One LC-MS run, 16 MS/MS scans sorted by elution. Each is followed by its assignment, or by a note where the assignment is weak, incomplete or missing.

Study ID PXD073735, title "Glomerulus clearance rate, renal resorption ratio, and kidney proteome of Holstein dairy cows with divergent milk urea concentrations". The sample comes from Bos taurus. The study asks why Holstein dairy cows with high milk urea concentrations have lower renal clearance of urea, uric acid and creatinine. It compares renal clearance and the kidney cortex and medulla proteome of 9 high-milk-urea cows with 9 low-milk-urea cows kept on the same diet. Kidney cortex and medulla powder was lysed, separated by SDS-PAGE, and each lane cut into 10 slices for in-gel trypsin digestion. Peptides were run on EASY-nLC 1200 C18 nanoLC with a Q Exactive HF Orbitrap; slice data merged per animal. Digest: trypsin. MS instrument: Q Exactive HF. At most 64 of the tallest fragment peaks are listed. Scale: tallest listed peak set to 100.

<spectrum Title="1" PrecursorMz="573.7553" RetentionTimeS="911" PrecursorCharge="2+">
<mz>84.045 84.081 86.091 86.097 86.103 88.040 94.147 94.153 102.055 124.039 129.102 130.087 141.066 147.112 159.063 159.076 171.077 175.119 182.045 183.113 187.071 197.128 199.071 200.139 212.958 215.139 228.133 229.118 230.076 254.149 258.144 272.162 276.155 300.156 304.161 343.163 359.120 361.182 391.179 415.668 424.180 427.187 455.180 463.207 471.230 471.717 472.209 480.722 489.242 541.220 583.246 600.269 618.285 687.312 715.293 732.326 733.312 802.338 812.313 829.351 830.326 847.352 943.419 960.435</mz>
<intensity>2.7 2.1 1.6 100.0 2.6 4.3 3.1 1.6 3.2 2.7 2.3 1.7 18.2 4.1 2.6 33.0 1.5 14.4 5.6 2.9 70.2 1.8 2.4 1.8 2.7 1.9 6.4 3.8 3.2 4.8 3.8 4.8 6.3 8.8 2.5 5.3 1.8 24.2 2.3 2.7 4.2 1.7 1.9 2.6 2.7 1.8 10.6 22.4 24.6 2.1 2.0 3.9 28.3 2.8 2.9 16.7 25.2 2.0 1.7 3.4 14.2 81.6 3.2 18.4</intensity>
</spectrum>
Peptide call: GELNN(+0.98)EQGER
How sure: toss-up, 60%
Other candidates: GELN(+0.98)NEQGER [long shot, 35%]
The doubt is over which residue is modified.
Taxon: Bos taurus
Neutral mass: 1145.496 Da
Assigned peaks (top candidate): 86.097 is imm(L/I); 847.352 is y7; 187.071 is b2; 159.076 is a2; 618.285 is y5; 733.312 is y6; 489.242 is y4; 361.182 is y3; 480.722 is y8++; 960.435 is y8; 175.119 is y1; 830.326 is y7-NH3; 472.209 is y4-NH3; 300.156 is b3; 228.133 is int LN; 343.163 is int LNN(+0.98); 272.162 is a3; 424.180 is y7++; 600.269 is y5-H2O; 829.351 is y7-H2O; 230.076 is int NN(+0.98); 102.055 is imm(E); 943.419 is y8-NH3; 715.293 is y6-H2O; 471.230 is y4-H2O; 415.668 is y7-NH3++; 84.045 is imm(E-H2O); 304.161 is y2; 359.120 is int NN(+0.98)E; 471.717 is y8-H2O++; 200.139 is int LN-CO

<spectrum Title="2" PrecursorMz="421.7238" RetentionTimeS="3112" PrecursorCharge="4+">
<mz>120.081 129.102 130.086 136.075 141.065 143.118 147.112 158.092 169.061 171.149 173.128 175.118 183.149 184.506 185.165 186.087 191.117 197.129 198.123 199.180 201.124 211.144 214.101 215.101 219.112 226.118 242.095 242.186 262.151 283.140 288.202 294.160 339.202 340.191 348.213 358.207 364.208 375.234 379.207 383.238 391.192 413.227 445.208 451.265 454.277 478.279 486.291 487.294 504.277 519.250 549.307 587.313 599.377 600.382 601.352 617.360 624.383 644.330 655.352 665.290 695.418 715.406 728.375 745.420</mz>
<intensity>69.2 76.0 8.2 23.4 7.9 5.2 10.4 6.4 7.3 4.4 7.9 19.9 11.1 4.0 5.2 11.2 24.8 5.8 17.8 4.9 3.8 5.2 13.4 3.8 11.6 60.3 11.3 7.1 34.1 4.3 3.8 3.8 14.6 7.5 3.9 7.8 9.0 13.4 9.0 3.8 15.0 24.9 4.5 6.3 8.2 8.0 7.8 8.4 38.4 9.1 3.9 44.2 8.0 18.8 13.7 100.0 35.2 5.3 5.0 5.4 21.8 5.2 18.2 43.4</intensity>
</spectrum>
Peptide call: ANPLEENSLKPDSLR isolated at M+1
How sure: very likely, 90%
Formula: C71H119N21O26
Calculated mass: 1681.8635 Da
Neutral mass: 1682.866 Da (M+1 peak)
Assigned peaks: 587.313 is y5; 175.118 is y1; 375.234 is y3; 186.087 is b2; 358.207 is y6++; 169.061 is b2-NH3; 158.092 is a2; 644.330 is y11++; 715.406 is y6; 283.140 is b3; 288.202 is y2; 294.160 is y5++

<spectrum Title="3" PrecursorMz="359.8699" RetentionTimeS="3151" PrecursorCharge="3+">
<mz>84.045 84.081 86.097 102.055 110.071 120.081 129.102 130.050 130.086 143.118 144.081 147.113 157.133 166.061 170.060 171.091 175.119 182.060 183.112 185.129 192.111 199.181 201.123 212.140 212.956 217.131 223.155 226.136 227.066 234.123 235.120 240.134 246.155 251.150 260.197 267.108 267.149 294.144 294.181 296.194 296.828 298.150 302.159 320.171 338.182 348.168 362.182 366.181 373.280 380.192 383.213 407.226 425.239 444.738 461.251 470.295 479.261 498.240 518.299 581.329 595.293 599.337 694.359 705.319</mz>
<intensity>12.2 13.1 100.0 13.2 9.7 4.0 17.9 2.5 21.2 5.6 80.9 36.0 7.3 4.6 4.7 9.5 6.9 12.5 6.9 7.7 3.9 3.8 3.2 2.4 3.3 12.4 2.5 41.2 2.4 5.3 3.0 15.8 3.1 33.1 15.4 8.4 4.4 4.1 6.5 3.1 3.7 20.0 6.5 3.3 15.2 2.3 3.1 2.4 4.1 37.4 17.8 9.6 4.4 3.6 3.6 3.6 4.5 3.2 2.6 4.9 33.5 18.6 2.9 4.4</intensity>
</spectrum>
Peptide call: LHEVED(-18.01)LIK
How sure: likely, 75%
Other candidates: LHEVE(-18.01)DLIK [long shot, 10%]
The doubt is over which residue is modified.
Taxon: Bos taurus
Neutral mass: 1076.588 Da
Assigned peaks (top candidate): 86.097 is imm(L/I); 380.192 is b3; 147.113 is y1; 251.150 is b2; 130.086 is y1-NH3; 599.337 is y5; 129.102 is y1-H2O; 240.134 is b4++; 260.197 is y2; 102.055 is imm(E); 84.081 is imm(K-NH3); 84.045 is imm(E-H2O); 110.071 is imm(H); 267.108 is int HE; 581.329 is y5-H2O; 479.261 is b4; 705.319 is b6; 373.280 is y3; 470.295 is y4; 461.251 is b4-H2O; 362.182 is b3-H2O; 223.155 is a2; 227.066 is int ED(-18.01)

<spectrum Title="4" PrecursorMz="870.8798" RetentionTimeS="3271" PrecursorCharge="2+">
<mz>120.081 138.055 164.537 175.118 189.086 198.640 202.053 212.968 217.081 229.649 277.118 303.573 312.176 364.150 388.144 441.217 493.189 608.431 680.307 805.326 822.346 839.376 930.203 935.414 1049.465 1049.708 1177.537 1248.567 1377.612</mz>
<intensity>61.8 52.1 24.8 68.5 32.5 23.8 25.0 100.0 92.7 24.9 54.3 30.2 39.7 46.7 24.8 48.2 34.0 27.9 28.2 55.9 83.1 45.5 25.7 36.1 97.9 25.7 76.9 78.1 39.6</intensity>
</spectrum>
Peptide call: SEFEAQNIW(+31.99)YEHR
How sure: very likely, 90%
Formula: C77H105N21O26
Calculated mass: 1739.7540 Da
Taxon: Bos taurus
Neutral mass: 1739.745 Da
Assigned peaks: 1049.465 is y7; 217.081 is b2; 822.346 is y5; 1248.567 is y9; 1177.537 is y8; 175.118 is y1; 120.081 is imm(F); 805.326 is y5-NH3; 277.118 is int EF; 441.217 is y3; 364.150 is b3; 312.176 is y2; 1377.612 is y10; 493.189 is b4; 189.086 is a2; 680.307 is y10-H2O++

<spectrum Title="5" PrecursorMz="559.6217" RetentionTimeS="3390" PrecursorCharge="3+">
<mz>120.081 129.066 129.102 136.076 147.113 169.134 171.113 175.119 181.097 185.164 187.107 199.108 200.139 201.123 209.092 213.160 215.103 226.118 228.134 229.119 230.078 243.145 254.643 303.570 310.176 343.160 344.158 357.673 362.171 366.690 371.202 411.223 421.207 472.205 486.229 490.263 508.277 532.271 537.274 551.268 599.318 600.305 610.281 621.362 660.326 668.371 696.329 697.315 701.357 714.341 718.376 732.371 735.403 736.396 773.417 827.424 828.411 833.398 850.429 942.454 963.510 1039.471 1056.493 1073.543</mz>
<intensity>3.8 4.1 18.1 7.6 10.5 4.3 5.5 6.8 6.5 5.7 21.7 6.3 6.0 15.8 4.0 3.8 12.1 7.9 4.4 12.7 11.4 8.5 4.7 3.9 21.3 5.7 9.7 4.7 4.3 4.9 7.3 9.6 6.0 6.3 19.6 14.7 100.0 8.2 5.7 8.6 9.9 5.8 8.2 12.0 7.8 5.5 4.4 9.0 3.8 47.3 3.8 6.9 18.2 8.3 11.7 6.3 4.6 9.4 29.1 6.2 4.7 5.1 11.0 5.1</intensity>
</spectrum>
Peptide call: NKQDLDIN(+0.98)NIPTYK
How sure: very likely, 95%
Formula: C73H117N19O26
Calculated mass: 1675.8417 Da
Taxon: Bos taurus
Neutral mass: 1675.843 Da
Assigned peaks: 508.277 is y4; 714.341 is b6; 850.429 is y7; 310.176 is y2; 486.229 is b4; 735.403 is y6; 129.102 is y1-H2O; 201.123 is int DL-CO; 490.263 is y4-H2O; 229.119 is int DL; 621.362 is y5; 230.078 is int N(+0.98)N; 1056.493 is b9; 147.113 is y1; 599.318 is b5; 344.158 is int PTY-H2O; 411.223 is y3; 833.398 is y7-NH3; 697.315 is b6-NH3; 243.145 is b2; 226.118 is b2-NH3; 136.076 is imm(Y); 371.202 is b3; 181.097 is int PT-H2O; 472.205 is int QDLD; 199.108 is int PT; 827.424 is b7; 942.454 is b8; 200.139 is int NI-CO; 343.160 is int IN(+0.98)N; 171.113 is int PT-CO; 1039.471 is b9-NH3; 254.643 is y4++; 963.510 is y8; 357.673 is b6++; 696.329 is b6-H2O; 228.134 is int NI; 362.171 is int PTY; 718.376 is y6-NH3

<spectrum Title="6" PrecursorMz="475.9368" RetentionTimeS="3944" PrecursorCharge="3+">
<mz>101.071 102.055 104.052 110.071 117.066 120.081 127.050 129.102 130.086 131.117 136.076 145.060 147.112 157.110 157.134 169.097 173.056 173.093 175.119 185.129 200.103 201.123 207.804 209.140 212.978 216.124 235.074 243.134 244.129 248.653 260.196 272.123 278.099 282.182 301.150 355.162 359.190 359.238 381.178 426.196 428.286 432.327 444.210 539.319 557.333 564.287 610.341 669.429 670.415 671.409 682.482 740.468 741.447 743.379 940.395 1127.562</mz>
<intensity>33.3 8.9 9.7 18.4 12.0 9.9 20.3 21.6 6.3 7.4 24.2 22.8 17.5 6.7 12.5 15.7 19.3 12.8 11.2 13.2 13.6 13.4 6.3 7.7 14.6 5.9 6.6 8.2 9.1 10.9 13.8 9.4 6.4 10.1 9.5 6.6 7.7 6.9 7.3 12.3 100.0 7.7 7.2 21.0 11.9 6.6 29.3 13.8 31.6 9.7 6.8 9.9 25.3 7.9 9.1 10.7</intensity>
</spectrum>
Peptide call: GDVTAQIALQ(+0.98)PALK
How sure: very likely, 90%
Other candidates: GDVTAQ(+0.98)IALQPALK [long shot, 5%]
The doubt is over which residue is modified.
Formula: C63H108N16O21
Calculated mass: 1424.7875 Da
Taxon: Bos taurus
Neutral mass: 1424.789 Da
Assigned peaks (top candidate): 428.286 is y4; 101.071 is imm(Q); 670.415 is y6; 741.447 is y7; 145.060 is a2; 129.102 is y1-H2O; 173.056 is b2; 147.112 is y1; 260.196 is y2; 426.196 is b5-H2O; 557.333 is y5; 282.182 is int PAL; 301.150 is int TAQ; 272.123 is b3; 244.129 is a3; 444.210 is b5; 355.162 is b4-H2O; 130.086 is y1-NH3

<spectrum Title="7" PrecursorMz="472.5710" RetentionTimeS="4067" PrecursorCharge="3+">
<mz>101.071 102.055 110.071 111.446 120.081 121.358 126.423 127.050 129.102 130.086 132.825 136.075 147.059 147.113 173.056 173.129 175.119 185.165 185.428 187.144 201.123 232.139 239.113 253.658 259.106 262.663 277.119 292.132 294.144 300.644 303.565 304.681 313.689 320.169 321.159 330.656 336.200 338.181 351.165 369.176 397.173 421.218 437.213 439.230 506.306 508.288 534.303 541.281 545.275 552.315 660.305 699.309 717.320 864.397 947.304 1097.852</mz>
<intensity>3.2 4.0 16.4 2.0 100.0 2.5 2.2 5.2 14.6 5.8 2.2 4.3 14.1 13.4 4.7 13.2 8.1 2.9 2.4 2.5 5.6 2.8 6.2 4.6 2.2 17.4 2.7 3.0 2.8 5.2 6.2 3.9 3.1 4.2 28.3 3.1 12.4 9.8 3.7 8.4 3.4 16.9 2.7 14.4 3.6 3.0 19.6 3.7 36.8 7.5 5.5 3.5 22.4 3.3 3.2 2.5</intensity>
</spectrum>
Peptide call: SLHTLFGDE(-18.01)LC(+71.04)K
How sure: toss-up, 50%
Other candidates: SLHTLFGD(-18.01)ELC(+71.04)K [toss-up, 40%]
The doubt is over which residue is modified.
Taxon: Bos taurus
Neutral mass: 1414.691 Da
Assigned peaks (top candidate): 120.081 is imm(F); 545.275 is y4; 321.159 is y2; 717.320 is y6; 534.303 is b5-H2O; 421.218 is b4-H2O; 110.071 is imm(H); 129.102 is y1-H2O; 439.230 is b4; 147.113 is y1; 173.129 is a2; 338.181 is b3; 552.315 is b5; 239.113 is int HT; 130.086 is y1-NH3; 201.123 is b2; 660.305 is y5; 173.056 is int GD; 320.169 is b3-H2O; 699.309 is y6-H2O; 397.173 is int GDE(-18.01)L; 864.397 is y7; 330.656 is y5++

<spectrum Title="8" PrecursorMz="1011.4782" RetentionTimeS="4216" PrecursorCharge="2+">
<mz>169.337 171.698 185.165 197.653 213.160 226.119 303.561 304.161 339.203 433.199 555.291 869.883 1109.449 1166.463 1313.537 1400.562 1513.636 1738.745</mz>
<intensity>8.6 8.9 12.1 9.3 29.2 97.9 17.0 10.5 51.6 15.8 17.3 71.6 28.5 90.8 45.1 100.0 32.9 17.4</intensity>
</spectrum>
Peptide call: VLAPQISFGP(+15.99)EM(+15.99)ASEEER
How sure: likely, 70%
Other candidates: something else [long shot, 30%]
Neutral mass: 2020.942 Da
Assigned peaks: 1400.562 is y12; 226.119 is int PQ; 1166.463 is y10; 869.883 is y15++; 339.203 is int PQI; 1313.537 is y11; 1513.636 is y13; 213.160 is b2; 1109.449 is y9; 1738.745 is y15; 433.199 is y3; 185.165 is a2; 304.161 is y2

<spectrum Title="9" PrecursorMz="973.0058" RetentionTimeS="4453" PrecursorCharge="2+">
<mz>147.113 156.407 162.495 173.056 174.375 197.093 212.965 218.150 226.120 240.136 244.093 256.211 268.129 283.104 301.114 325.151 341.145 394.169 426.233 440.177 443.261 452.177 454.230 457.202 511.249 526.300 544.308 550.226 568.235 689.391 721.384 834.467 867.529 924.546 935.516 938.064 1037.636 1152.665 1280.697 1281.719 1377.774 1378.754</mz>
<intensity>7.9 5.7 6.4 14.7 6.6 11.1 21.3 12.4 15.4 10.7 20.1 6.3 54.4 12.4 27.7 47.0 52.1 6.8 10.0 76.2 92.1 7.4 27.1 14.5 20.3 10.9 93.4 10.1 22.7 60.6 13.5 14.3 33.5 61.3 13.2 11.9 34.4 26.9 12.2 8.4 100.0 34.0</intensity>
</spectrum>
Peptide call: VN(-17.03)AGDQPGADLGPLITPQAK
How sure: likely, 70%
Other candidates: something else [long shot, 30%]
Neutral mass: 1943.997 Da
Assigned peaks: 1377.774 is y14; 544.308 is y5; 443.261 is y4; 440.177 is b5; 924.546 is y9; 689.391 is y14++; 268.129 is b3; 341.145 is int DQP; 325.151 is b4; 1037.636 is y10; 867.529 is y8; 301.114 is int GDQ; 454.230 is int PGADL; 1152.665 is y11; 568.235 is b6; 511.249 is int PGADLG; 244.093 is int DQ; 226.120 is int QP; 173.056 is int GD; 218.150 is y2; 197.093 is b2; 526.300 is y5-H2O; 240.136 is a3; 550.226 is b6-H2O; 426.233 is y4-NH3; 147.113 is y1

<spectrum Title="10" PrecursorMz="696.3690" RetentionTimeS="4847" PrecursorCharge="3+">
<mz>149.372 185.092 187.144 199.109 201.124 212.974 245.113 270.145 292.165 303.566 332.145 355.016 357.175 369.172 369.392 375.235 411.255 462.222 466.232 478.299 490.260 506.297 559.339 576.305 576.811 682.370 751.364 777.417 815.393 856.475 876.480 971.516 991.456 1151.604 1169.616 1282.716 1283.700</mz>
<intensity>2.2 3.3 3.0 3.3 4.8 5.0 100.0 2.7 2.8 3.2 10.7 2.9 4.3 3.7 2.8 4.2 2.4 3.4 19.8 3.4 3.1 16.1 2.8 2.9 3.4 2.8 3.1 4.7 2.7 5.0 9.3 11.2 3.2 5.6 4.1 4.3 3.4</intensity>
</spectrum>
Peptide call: KYTLPPGVDPTLVSSSLSPE
How sure: very likely, 90%
Formula: C94H151N21O32
Calculated mass: 2086.0834 Da
Taxon: Bos taurus
Neutral mass: 2086.085 Da
Assigned peaks: 245.113 is y2; 466.232 is int PPGVD; 506.297 is b4; 971.516 is b9; 332.145 is y3; 1151.604 is b11-H2O; 201.124 is int SL; 1169.616 is b11; 478.299 is a4; 576.811 is b11-H2O++ 13C; 199.109 is int PT; 185.092 is int SP; 576.305 is b11-H2O++; 292.165 is b2

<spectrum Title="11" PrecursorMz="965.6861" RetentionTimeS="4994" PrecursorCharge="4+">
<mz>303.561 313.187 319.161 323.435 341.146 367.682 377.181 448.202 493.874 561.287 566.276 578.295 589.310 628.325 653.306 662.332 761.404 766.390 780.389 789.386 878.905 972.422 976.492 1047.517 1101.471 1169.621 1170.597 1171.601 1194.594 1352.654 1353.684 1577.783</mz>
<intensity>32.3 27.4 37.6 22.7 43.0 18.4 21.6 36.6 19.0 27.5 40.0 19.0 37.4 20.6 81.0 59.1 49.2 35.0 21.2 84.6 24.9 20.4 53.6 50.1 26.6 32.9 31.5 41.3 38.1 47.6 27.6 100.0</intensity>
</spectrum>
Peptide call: QAIDDDC(+71.04)NQTGQMTAGFLDWPQGTFASQVTLEGDK isolated at M+1
How sure: likely, 80%
Other candidates: QAIDDDC(+71.04)N(+0.98)QTGQMTAGFLDWPQGTFASQVTLEGDK [long shot, 5%]; something else [long shot, 15%]
A deamidated peptide is hard to tell from a heavier isotope of the unmodified one.
Neutral mass: 3858.715 Da (M+1 peak)
Assigned peaks (top candidate): 1577.783 is y15; 789.386 is y15++; 662.332 is y6; 976.492 is y9; 1047.517 is y10; 761.404 is y7; 1352.654 is y13; 1194.594 is y11; 319.161 is y3; 448.202 is y4; 561.287 is y5; 313.187 is b3; 377.181 is int TAGF; 780.389 is y15-H2O++

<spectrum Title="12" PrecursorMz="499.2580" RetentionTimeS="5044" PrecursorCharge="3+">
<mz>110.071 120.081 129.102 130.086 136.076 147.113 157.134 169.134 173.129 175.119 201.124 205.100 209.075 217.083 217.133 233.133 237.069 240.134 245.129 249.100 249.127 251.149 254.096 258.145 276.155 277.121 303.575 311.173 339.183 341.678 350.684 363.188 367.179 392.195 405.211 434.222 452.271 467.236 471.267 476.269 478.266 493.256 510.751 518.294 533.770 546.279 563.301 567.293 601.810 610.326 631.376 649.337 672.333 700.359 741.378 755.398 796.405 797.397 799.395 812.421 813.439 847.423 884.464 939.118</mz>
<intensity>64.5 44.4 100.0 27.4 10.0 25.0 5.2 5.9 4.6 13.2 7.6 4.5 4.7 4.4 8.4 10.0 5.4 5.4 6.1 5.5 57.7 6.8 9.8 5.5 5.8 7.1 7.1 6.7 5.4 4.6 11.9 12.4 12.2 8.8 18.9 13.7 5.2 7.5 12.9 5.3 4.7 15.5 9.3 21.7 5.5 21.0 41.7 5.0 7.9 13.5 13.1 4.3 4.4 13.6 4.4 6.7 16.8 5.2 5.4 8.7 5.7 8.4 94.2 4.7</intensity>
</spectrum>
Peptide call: M(+31.99)IKPFFHSLSEK
How sure: very likely, 85%
Other candidates: something else [long shot, 15%]
Formula: C69H106N16O19S
Calculated mass: 1494.7541 Da
Taxon: Bos taurus
Neutral mass: 1494.752 Da
Assigned peaks: 129.102 is y1-H2O; 110.071 is imm(H); 249.127 is a2; 120.081 is imm(F); 563.301 is y5; 130.086 is y1-NH3; 147.113 is y1; 546.279 is y9++; 796.405 is b6; 493.256 is precursor-H2O+++; 700.359 is y6; 610.326 is y10++; 363.188 is y3; 350.684 is y6++; 510.751 is b8++; 392.195 is int PFF; 217.133 is int PF-CO; 847.423 is y7; 601.810 is b10-H2O++; 201.124 is int SL; 467.236 is b7++; 277.121 is b2; 245.129 is int PF; 276.155 is y2; 258.145 is y2-H2O; 476.269 is y4; 567.293 is b9++; 173.129 is int SL-CO; 341.678 is y6-H2O++; 217.083 is int SE; 649.337 is b5

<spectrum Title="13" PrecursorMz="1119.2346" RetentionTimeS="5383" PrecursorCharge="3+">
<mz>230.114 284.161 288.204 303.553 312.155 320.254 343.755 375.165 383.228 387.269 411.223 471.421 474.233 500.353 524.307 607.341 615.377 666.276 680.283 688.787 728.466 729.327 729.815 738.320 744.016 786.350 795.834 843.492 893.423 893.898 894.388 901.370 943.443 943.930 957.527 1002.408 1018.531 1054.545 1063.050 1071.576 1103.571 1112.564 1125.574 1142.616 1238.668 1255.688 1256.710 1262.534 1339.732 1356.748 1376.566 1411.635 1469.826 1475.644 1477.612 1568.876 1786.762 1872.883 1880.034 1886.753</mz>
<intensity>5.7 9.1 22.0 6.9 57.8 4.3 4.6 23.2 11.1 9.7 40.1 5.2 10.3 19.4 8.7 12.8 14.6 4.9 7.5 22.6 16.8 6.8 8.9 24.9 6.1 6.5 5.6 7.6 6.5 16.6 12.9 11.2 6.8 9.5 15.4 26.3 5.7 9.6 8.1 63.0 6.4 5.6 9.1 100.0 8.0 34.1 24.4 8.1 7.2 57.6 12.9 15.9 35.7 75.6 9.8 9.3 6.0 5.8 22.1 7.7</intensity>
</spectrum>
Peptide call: ATM(+15.99)ESHLDTPYNVPDVVITIANNDIDLVIR isolated at M+1
How sure: very likely, 95%
Other candidates: ATMESH(+15.99)LDTPYNVPDVVITIANNDIDLVIR isolated at M+1 [long shot, 5%]
The doubt is over which residue is modified.
Formula: C146H236N38O50S
Calculated mass: 3353.6813 Da
Taxon: Bos taurus
Neutral mass: 3354.682 Da (M+1 peak)
Assigned peaks (top candidate): 1142.616 is y10; 1475.644 is b13; 1071.576 is y9; 312.155 is int VPD; 1356.748 is y12; 411.223 is int VPDV; 1469.826 is y13; 1255.688 is y11; 1002.408 is b9; 738.320 is b13++; 375.165 is int PYN; 688.787 is b12++; 1880.034 is y17; 288.204 is y2; 500.353 is y4; 728.466 is y6; 893.898 is b16++; 1411.635 is b13-CH4SO; 957.527 is y8; 615.377 is y5; 1376.566 is b12; 901.370 is b8; 474.233 is int PYNV; 387.269 is y3; 1054.545 is y9-NH3; 1568.876 is y14; 1125.574 is y10-NH3; 729.815 is b13-NH3++; 524.307 is int PDVVI; 1262.534 is b11; 1238.668 is y11-NH3; 843.492 is y7; 680.283 is b12-NH3++; 1339.732 is y12-NH3; 729.327 is b13-H2O++; 943.443 is b17++; 786.350 is b7; 1786.762 is b16

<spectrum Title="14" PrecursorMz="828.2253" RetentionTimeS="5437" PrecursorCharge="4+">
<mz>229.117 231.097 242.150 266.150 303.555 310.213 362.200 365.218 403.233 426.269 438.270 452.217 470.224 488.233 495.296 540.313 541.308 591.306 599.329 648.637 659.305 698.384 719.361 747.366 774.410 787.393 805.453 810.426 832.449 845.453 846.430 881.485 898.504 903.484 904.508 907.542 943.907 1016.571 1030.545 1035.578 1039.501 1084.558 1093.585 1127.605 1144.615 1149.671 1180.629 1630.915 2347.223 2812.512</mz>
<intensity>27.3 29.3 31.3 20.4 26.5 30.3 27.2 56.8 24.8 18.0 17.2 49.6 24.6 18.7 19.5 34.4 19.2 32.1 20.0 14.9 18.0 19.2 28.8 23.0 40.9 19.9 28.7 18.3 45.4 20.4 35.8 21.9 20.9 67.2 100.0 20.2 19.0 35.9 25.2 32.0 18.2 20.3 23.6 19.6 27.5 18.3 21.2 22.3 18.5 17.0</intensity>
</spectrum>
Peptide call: QGLLGAPPAVPLLN(+0.98)GPALSTALLQLALQTQSQK
How sure: very likely, 85%
Other candidates: QGLLGAPPAVPLLNGPALSTALLQLALQTQSQK isolated at M+1 [long shot, 5%]
A deamidated peptide is hard to tell from a heavier isotope of the unmodified one.
Formula: C149H253N39O45
Calculated mass: 3308.8708 Da
Taxon: Bos taurus
Neutral mass: 3308.872 Da
Assigned peaks (top candidate): 904.508 is b10; 903.484 is y8; 365.218 is int PPAV; 832.449 is y7; 1016.571 is y9; 540.313 is b6; 591.306 is y5; 242.150 is int LGA; 310.213 is int VPL; 719.361 is y6; 805.453 is b9; 1144.615 is y10; 362.200 is y3; 898.504 is y17-H2O++; 266.150 is int APP; 1127.605 is y10-NH3; 426.269 is int ALLQ

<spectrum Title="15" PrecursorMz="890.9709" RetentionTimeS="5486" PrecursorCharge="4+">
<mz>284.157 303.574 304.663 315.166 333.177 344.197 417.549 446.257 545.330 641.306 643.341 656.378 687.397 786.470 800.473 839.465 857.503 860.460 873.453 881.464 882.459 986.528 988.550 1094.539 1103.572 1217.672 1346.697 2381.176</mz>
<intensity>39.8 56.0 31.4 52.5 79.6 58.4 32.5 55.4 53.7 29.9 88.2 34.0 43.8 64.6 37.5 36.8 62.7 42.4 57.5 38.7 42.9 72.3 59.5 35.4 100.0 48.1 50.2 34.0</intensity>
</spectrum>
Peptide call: VMLPVFLGEPVSPEM(+15.99)LATTLAELDMALQVLEGK isolated at M+3
How sure: likely, 80%
Other candidates: VMLPVFLGEP(+15.99)VSPEMLATTLAELDMALQVLEGK isolated at M+3 [long shot, 5%]; something else [long shot, 15%]
The doubt is over which residue is modified.
Taxon: Bos taurus
Neutral mass: 3559.854 Da (M+3 peak)
Assigned peaks (top candidate): 1103.572 is y10; 643.341 is int PVFLGE; 333.177 is y3; 986.528 is b9; 786.470 is y7; 857.503 is b8; 988.550 is y9; 344.197 is b3; 446.257 is y4; 545.330 is y5; 315.166 is y3-H2O; 687.397 is b6; 800.473 is b7

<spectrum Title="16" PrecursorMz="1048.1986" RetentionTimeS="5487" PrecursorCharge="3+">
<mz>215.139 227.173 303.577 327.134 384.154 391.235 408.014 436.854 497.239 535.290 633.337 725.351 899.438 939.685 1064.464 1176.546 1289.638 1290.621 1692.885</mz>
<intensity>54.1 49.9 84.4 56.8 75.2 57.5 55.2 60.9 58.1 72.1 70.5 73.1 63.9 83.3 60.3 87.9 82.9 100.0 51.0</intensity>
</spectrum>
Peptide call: YYGILDPSM(+15.99)IAN(+0.98)GLITLIEDDALNGAIMK isolated at M+1
How sure: likely, 75%
Other candidates: YYGILDPSM(+15.99)IANGLITLIEDDALNGAIMK isolated at M+2 [long shot, 10%]
A deamidated peptide is hard to tell from a heavier isotope of the unmodified one.
Taxon: Bos taurus
Neutral mass: 3141.574 Da (M+1 peak)
Assigned peaks (top candidate): 1176.546 is y11; 1289.638 is y12; 384.154 is b3; 725.351 is b6; 633.337 is y6; 497.239 is b4; 391.235 is y3; 327.134 is b2; 215.139 is int IT; 227.173 is int IL